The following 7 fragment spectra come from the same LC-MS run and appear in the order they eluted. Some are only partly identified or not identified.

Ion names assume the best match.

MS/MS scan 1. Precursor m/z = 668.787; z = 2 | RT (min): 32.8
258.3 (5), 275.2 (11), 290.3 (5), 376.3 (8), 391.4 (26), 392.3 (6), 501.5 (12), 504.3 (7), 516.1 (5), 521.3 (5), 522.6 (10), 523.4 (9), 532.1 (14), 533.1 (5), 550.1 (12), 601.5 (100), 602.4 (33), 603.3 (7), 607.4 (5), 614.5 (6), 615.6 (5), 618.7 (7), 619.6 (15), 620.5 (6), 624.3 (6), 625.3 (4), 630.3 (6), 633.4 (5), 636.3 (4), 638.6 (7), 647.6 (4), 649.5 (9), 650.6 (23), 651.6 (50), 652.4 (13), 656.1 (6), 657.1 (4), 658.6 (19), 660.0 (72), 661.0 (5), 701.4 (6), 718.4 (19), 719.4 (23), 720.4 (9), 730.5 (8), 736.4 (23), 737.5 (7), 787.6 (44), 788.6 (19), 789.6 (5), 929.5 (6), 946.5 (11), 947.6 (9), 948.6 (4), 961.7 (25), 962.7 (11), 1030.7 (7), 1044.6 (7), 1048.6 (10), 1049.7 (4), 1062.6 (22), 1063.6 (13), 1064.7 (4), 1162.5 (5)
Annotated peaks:
mz,ion
290.3,y2+ +DR
391.4,y3+ +T
504.3,y4+ +I
601.5,y5+ +P
730.5,y6+ +E
787.6,y7+ +G
961.7,y8+ +C(+71.04)
1062.6,y9+ +T
532.1,y9++
275.2,b2+ +C(+57.02)N
376.3,b3+ +T
607.4,b5+ +C(+71.04)G
736.4,b6+ +E
946.5,b8+ +PI
1162.5,b10+ +TD
1044.6,y9-H2O+
258.3,b2-NH3+
718.4,b6-H2O+
719.4,b6-NH3+
929.5,b8-NH3+
660.0,parent-H2O++
392.3,y3+ isotope
602.4,y5+ isotope
720.4,b6-NH3+ isotope
737.5,b6+ isotope
788.6,y7+ isotope
962.7,y8+ isotope
1063.6,y9+ isotope
Call: C(+57.02)NTC(+71.04)GEPITDR
Match confidence: probable
Other possibilities: none
Theoretical neutral mass: 1335.5547 Da
Protein's organism: Homo sapiens

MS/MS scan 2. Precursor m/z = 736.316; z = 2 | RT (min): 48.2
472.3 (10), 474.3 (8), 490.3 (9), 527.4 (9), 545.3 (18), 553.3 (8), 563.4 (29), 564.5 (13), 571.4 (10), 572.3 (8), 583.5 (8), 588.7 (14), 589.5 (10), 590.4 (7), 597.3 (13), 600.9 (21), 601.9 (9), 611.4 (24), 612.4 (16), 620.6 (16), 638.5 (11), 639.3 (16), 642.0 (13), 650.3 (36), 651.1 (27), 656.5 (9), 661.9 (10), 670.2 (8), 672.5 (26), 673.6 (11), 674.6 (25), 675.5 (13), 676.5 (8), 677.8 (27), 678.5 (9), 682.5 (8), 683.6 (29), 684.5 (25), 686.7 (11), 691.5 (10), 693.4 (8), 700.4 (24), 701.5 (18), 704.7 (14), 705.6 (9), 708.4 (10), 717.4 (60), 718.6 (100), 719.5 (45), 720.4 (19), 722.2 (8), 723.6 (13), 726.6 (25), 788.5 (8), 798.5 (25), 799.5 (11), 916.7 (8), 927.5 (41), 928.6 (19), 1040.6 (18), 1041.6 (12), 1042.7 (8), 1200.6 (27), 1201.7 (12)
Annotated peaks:
mz,ion
597.3,y4+
798.5,y6+ +NS
927.5,y7+ +E
1040.6,y8+ +I
1200.6,y9+ +C(+57.02)
600.9,y9++
650.3,y10++ +V
545.3,b5+
674.6,b6+ +E
788.5,b7+ +N
527.4,b5-H2O+
656.5,b6-H2O+
675.5,b6+ isotope
799.5,y6+ isotope
928.6,y7+ isotope
1041.6,y8+ isotope
1201.7,y9+ isotope
Call: TAVC(+57.02)IENSC(+71.04)M(+15.99)EK
Match confidence: favoured
Other possibilities: none

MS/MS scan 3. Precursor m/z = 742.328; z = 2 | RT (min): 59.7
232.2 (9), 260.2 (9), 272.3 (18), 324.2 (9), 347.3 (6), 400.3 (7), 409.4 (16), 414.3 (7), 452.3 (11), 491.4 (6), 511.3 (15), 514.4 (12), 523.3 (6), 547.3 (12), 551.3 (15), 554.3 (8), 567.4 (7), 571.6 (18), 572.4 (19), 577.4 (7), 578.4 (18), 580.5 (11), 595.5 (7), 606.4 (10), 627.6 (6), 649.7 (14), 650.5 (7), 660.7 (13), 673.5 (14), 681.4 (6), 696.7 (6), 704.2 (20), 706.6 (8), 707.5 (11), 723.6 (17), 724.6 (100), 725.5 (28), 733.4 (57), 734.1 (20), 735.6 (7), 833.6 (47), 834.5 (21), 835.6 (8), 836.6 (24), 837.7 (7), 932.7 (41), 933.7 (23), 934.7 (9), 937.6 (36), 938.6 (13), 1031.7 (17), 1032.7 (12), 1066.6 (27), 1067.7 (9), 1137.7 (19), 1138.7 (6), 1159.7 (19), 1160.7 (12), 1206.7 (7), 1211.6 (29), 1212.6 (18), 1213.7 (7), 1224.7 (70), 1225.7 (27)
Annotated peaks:
mz,ion
272.3,y2+ +PR
409.4,y3+ +H
572.4,y4+ +Y
673.5,y5+ +T
833.6,y6+ +C(+57.02)
932.7,y7+ +V
1031.7,y8+ +V
1159.7,y9+ +Q
580.5,y9++
660.7,y10++ +C(+57.02)
324.2,b2+ +YC(+57.02)
452.3,b3+ +Q
551.3,b4+ +V
650.5,b5+ +V
1211.6,b9+
606.4,b9++
571.6,y9-H2O++
523.3,a4+
834.5,y6+ isotope
933.7,y7+ isotope
1032.7,y8+ isotope
1160.7,y9+ isotope
1212.6,b9+ isotope
Call: YC(+57.02)QVVC(+57.02)TYHPR at M+1
Match confidence: favoured
Other possibilities: YC(+57.02)Q(+0.98)VVC(+57.02)TYHPR - outside chance
Protein's organism: Homo sapiens

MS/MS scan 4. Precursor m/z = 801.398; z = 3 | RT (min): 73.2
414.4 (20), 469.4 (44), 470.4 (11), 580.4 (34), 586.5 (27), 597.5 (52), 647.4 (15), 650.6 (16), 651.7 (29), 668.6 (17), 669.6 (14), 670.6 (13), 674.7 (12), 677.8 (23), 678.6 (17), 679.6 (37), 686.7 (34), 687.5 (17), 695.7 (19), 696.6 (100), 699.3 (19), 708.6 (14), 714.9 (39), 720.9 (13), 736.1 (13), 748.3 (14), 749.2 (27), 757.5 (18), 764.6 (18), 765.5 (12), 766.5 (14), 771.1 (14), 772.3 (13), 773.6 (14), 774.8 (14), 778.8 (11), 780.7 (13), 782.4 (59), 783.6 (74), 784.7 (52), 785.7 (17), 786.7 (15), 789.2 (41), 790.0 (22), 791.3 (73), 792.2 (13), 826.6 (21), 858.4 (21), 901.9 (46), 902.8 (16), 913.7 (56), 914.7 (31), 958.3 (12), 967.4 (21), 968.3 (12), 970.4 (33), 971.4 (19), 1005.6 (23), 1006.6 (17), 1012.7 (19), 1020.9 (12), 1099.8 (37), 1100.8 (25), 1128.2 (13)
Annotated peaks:
mz,ion
469.4,y4+
597.5,y5+ +Q
826.6,y7+ +TQ
913.7,y8+ +S
1012.7,y9+ +V
1099.8,y10+ +S
650.6,y12++ +SI
699.3,y13++ +P
901.9,y17++
970.4,y18++ +H
714.9,y20+++ +TT
789.2,b15++
470.4,y4+ isotope
914.7,y8+ isotope
1100.8,y10+ isotope
Call: METTHSFGN(+0.98)PSISVSTQQPPKK
Match confidence: favoured
Other possibilities: METTHSFGNPSISVSTQQPPKK at M+1 - outside chance
Protein's organism: Homo sapiens

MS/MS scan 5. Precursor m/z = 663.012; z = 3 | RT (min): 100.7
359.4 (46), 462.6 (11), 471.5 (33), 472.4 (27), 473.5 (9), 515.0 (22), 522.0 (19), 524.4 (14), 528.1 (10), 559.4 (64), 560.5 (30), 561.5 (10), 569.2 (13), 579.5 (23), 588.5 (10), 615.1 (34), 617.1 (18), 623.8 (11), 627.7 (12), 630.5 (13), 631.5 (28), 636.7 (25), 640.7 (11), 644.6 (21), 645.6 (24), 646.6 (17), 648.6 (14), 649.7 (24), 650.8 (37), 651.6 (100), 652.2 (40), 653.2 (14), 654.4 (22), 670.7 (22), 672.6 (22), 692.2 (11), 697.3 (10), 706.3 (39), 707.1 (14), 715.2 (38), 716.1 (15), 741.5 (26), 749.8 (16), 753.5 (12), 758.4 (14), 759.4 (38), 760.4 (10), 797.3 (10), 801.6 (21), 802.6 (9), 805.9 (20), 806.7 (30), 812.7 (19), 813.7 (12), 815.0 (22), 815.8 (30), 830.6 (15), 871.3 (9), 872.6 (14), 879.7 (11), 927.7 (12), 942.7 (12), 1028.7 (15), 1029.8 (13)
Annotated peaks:
mz,ion
359.4,y3+ +PSR
472.4,y4+ +L
559.4,y5+ +S
672.6,y6+ +L
759.4,y7+ +S
830.6,y8+ +A
1028.7,y10+ +T(-18.01)D
515.0,y10++
670.7,y13++ +PTI
801.6,y15++ +FD
522.0,b9++
579.5,b10++ +D
615.1,b11++ +A
715.2,b13++ +SL
758.4,b14++ +S
815.0,b15++ +L
741.5,y7-H2O+
560.5,y5+ isotope
760.4,y7+ isotope
Call: QKEFDPTIT(-18.01)DASLSLPSR
Match confidence: outside chance
Other possibilities: QKEFDPTITD(-18.01)ASLSLPSR - outside chance; QKEFDPTITDAS(-18.01)LSLPSR - outside chance; QKEFDPT(-18.01)ITDASLSLPSR - outside chance
Protein's organism: Homo sapiens

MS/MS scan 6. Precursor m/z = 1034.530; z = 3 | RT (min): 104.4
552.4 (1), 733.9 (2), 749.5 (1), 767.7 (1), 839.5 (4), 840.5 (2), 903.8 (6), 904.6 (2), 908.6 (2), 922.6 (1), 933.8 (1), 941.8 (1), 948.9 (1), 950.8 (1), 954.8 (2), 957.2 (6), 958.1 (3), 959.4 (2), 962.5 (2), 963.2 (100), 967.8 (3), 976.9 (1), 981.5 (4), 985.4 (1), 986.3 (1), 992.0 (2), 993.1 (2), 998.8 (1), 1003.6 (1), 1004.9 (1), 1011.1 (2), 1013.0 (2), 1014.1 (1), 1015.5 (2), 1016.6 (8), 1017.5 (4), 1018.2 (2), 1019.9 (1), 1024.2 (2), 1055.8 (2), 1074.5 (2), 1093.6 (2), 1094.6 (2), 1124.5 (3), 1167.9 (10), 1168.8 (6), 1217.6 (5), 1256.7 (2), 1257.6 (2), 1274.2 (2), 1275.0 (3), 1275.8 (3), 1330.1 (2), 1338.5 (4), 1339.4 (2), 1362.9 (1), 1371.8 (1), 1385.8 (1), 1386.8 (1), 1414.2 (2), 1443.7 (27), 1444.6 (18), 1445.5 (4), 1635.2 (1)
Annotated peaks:
mz,ion
1093.6,y9+
1256.7,y10+ +Y
903.8,y15++
1124.5,y19++
1167.9,y20++ +S
1217.6,y21++ +V
1275.0,y22++ +N
1338.5,y23++ +Q
1443.7,y25++ +PL
963.2,y25+++
962.5,y8-NH3+
1015.5,y17-H2O++
1257.6,y10+ isotope
Call: SQPLQNVSTVLQKPN(+0.98)PLYNQNTDM(+15.99)VQK
Match confidence: outside chance
Other possibilities: SQPLQNVSTVLQKPNPLYN(+0.98)QNTDM(+15.99)VQK - outside chance; SQPLQNVSTVLQKPNPLYNQN(+0.98)TDM(+15.99)VQK - outside chance; SQPLQNVSTVLQ(+0.98)KPNPLYNQNTDM(+15.99)VQK - outside chance

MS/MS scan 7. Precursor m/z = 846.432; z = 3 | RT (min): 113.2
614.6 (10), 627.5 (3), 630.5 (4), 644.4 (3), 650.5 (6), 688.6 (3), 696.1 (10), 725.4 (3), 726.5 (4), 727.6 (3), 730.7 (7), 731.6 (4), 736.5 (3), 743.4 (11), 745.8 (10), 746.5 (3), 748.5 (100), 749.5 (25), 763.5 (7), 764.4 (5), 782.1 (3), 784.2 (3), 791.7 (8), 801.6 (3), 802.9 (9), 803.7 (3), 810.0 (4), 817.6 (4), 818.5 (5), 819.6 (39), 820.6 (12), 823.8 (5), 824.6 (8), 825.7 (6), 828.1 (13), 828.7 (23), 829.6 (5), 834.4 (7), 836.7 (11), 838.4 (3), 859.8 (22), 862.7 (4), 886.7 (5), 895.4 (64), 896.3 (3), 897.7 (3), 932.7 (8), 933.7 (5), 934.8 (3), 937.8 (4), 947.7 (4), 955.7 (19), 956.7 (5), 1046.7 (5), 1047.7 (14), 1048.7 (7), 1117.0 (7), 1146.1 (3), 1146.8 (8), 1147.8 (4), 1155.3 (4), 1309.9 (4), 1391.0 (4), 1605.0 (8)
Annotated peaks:
mz,ion
748.5,y8+
819.6,y9+ +A
932.7,y10+ +L
1047.7,y11+ +D
1146.8,y12+ +V
1309.9,y13+ +Y
791.7,y16++ +SNA
897.7,y18++ +VI
1155.3,y23++
630.5,b6+
743.4,b7+ +I
955.7,b9+ +VI
614.6,b12++ +SNA
1391.0,b13+ +Y
696.1,b13++
745.8,b14++ +V
1605.0,b15+ +D
802.9,b15++
859.8,b16++ +L
895.4,b17++ +A
801.6,y9-H2O+
726.5,b7-NH3+
824.6,b8-H2O+
937.8,b9-H2O+
736.5,b14-H2O++
749.5,y8+ isotope
820.6,y9+ isotope
933.7,y10+ isotope
956.7,b9+ isotope
1048.7,y11+ isotope
1147.8,y12+ isotope
Call: VQETGDIVISNAYVDLAPTSGTSAK at M+1
Match confidence: favoured
Other possibilities: VQETGDIVISN(+0.98)AYVDLAPTSGTSAK - outside chance
Protein's organism: Homo sapiens

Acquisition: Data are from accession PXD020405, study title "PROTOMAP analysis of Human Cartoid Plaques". Sample source (organism): Homo sapiens. The sample: material: carotid atherosclerotic plaque tissue; clinical group: carotid atherosclerosis; method: SDS-PAGE in-gel tryptic digest, label-free LC-MS/MS; fraction: gel band 7. Proteolysis: trypsin. Fragmentation = CID. Fragment tolerance: 0.5 m/z.